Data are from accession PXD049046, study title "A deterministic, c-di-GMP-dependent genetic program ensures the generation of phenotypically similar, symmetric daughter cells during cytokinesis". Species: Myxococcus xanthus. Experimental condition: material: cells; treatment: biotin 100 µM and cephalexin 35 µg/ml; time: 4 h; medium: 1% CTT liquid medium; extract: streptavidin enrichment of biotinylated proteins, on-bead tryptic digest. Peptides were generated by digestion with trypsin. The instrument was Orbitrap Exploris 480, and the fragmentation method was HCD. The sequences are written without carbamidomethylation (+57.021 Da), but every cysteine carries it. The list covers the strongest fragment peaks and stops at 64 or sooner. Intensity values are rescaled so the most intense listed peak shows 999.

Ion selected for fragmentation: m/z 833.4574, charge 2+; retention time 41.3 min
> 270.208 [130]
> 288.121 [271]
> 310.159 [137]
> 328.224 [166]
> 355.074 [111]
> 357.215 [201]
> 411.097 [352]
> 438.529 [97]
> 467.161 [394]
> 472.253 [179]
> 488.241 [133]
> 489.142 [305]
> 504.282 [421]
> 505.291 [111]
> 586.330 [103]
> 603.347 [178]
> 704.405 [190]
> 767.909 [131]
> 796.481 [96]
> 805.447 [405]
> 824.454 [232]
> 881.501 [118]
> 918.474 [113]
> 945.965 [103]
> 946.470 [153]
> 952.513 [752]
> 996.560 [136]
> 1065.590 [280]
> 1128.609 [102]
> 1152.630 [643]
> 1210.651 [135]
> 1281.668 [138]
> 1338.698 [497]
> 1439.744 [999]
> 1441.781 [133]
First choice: LLTGESLFTTVFLN[-17.0265]K
Certainty: 0.75
Precursor neutral mass: 1664.900 Da
Fragment assignments: {"y3": 357.215, "y4": 504.282, "y5": 603.347, "y6": 704.405, "y7": 805.447, "y8": 952.513, "y9": 1065.590, "y10": 1152.630, "y11": 1281.668, "y12": 1338.698, "y13": 1439.744, "b3": 328.224, "y5-NH3": 586.330, "y14-H2O++": 767.909, "p-H2O++": 824.454, "internal TGE": 288.121}